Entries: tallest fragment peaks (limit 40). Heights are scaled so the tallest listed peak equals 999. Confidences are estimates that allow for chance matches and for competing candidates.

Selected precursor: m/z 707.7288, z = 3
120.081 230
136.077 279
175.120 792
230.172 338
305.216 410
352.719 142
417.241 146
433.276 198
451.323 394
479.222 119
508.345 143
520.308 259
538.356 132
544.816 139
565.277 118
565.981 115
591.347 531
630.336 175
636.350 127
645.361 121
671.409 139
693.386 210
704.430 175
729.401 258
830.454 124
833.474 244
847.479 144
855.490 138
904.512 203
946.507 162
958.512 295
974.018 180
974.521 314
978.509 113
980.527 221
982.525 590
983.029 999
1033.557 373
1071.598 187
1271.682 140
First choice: (tmtpro)-QSALEAELQTVQTSRR
Certainty: 0.99
Elemental formula: C82[13C]7H154N26[15N]2O31; Monoisotopic mass: 2120.1510 Da; Precursor error: +6.4 ppm; Share of listed intensity explained: 46%; Bond coverage: 9 of 15; Source protein: Utrophin (Utrn, E9Q6R7); Location: 2433-2448; Precursor neutral mass: 2120.165 Da; Order taken from the database: L8-Q9, T10-R15
Annotation:
  175.120 y1 +R
  847.479 y7
  544.816 y9(2+) +LQ
  433.276 b1 +(tmtpro)-Q
  520.308 b2 +S
  591.347 b3 +A
  704.430 b4 +L
  833.474 b5 +E
  904.512 b6 +A
  1033.557 b7 +E
  630.336 y5-NH3
  729.401 y6-NH3
  830.454 y7-NH3
  958.512 y8-NH3
  1071.598 y9-NH3
  1271.682 y11-NH3
  305.216 cleaved tag

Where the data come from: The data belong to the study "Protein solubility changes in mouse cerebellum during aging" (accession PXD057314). The biological source of the sample is Mus musculus. Recorded for this sample: run type: fraction series; material: cerebellum; fraction: 54. The enzyme used for digestion was trypsin. For these measurements the instrument was Orbitrap Exploris 480 and fragmentation was done by HCD.